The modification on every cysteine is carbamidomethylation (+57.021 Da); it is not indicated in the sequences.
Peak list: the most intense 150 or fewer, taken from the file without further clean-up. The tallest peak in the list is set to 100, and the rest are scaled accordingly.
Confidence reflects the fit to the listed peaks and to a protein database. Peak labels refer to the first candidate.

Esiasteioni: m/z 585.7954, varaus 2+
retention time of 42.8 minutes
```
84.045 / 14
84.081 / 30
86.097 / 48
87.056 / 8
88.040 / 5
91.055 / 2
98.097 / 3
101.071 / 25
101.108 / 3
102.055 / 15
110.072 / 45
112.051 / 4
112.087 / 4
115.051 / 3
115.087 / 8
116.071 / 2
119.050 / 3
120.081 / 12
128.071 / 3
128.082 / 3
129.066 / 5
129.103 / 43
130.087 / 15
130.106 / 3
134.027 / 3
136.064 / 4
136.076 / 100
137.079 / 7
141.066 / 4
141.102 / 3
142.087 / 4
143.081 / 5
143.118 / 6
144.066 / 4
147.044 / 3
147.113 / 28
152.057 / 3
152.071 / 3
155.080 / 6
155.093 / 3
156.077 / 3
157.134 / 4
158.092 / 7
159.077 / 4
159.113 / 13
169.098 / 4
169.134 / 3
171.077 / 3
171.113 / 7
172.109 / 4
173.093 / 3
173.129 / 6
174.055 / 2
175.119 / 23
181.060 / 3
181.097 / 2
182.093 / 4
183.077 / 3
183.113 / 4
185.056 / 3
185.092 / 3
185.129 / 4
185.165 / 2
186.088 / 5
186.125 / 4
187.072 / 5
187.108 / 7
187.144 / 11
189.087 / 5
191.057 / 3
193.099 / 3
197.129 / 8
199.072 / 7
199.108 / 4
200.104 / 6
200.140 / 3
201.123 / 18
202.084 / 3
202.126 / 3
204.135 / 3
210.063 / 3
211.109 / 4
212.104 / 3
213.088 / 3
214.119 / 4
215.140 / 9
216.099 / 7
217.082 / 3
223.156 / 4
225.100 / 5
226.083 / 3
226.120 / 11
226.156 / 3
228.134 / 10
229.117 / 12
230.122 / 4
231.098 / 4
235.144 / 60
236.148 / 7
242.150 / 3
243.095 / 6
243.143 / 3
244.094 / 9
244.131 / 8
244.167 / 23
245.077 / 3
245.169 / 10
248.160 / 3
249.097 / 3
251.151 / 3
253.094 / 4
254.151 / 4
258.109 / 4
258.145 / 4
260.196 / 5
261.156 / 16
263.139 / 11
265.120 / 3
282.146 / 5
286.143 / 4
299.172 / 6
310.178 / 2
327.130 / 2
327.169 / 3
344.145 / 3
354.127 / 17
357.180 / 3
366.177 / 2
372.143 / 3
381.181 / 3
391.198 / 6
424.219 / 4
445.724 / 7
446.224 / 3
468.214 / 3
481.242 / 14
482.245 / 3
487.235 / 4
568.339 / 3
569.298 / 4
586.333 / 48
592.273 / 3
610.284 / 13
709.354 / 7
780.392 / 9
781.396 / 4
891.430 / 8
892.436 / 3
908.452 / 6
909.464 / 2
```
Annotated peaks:
E-H2O immonium 84.05
K-NH3 immonium 84.08
N immonium 87.06
Q immonium 101.07
K immonium 101.11
E immonium 102.06
y1-H2O 129.10
y1-NH3 130.09
y1-H2O M+1 130.11
Y immonium 136.08
Y immonium M+1 137.08
y1 147.11
a2 235.14
a2 M+1 236.15
y2-NH3 244.13
y2 261.16
b2 263.14
VEG internal 286.14
VQA internal 299.17
AVEG internal 357.18
b3 391.20
y3 424.22
y8-H2O++ 445.72
y8-H2O++ M+1 446.22
y4 481.24
y4 M+1 482.25
y5-H2O 592.27
y5 610.28
y6 709.35
y7 780.39
y7 M+1 781.40
y8-NH3 891.43
y8-NH3 M+1 892.44
y8 908.45
Possible sequences:
1. YVQAVEGYNK - almost certain
Formula: C53H79N13O17
Bonds covered: 8 of 9
Protein's organism: Caenorhabditis elegans
Neutral mass: 1169.576 Da
Order not fixed by the main ion series: Y1-V2

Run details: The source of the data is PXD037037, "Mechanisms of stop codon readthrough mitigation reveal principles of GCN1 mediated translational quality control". Organisms in this study: Caenorhabditis elegans and Homo sapiens. Digested with trypsin. These are HCD spectra acquired on Q Exactive HF.